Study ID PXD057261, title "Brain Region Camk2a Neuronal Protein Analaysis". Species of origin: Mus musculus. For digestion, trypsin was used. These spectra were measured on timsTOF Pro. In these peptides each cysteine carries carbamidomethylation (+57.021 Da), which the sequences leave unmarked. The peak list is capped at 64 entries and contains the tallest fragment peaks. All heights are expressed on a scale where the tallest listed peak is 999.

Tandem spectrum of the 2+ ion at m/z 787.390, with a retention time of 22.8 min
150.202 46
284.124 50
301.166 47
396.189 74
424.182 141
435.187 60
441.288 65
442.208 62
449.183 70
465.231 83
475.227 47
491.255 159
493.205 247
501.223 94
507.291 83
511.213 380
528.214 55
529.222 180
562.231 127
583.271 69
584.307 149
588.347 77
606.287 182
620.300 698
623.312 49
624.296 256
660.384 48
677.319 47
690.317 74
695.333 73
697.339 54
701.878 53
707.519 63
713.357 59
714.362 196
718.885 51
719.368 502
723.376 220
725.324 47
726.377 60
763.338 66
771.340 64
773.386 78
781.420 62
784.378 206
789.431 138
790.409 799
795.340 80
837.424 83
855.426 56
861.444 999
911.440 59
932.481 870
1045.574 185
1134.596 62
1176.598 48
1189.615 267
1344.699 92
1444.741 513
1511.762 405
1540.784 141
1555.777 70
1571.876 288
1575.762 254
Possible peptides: {"(+27.99)-TPGTGSLAAAVETASGR": "strong"}
Modified residues: formylation on the N-terminus
Explained intensity: 62%
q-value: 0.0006
Taxon: Mus musculus
Precursor neutral mass: 1572.765 Da
Stretches of unproven order: P2-G3, G5-S6, T13-R17
Explained peaks:
150.202 46 unassigned
284.124 50 b3+
301.166 47 y3-H2O+
396.189 74 unassigned
424.182 141 b5-H2O+
435.187 60 unassigned
441.288 65 unassigned
442.208 62 unassigned
449.183 70 unassigned
465.231 83 unassigned
475.227 47 unassigned
491.255 159 y5+
493.205 247 unassigned
501.223 94 unassigned
507.291 83 unassigned
511.213 380 b6-H2O+
528.214 55 unassigned
529.222 180 b6+
562.231 127 unassigned
583.271 69 unassigned
584.307 149 unassigned
588.347 77 unassigned
606.287 182 unassigned
620.300 698 y6+
623.312 49 unassigned
624.296 256 b7-H2O+
660.384 48 unassigned
677.319 47 unassigned
690.317 74 unassigned
695.333 73 b8-H2O+
697.339 54 unassigned
701.878 53 unassigned
707.519 63 unassigned
713.357 59 b8+
714.362 196 y16-NH3++
718.885 51 unassigned
719.368 502 y7+
723.376 220 unassigned
725.324 47 unassigned
726.377 60 unassigned
763.338 66 unassigned
771.340 64 unassigned
773.386 78 y8-NH3+
781.420 62 unassigned
784.378 206 b9+
789.431 138 unassigned
790.409 799 y8+
795.340 80 unassigned
837.424 83 b10-H2O+
855.426 56 b10+
861.444 999 y9+
911.440 59 unassigned
932.481 870 y10+
1045.574 185 y11+
1134.596 62 unassigned
1176.598 48 unassigned
1189.615 267 y13+
1344.699 92 unassigned
1444.741 513 y16+
1511.762 405 unassigned
1540.784 141 unassigned
1555.777 70 unassigned
1571.876 288 unassigned
1575.762 254 unassigned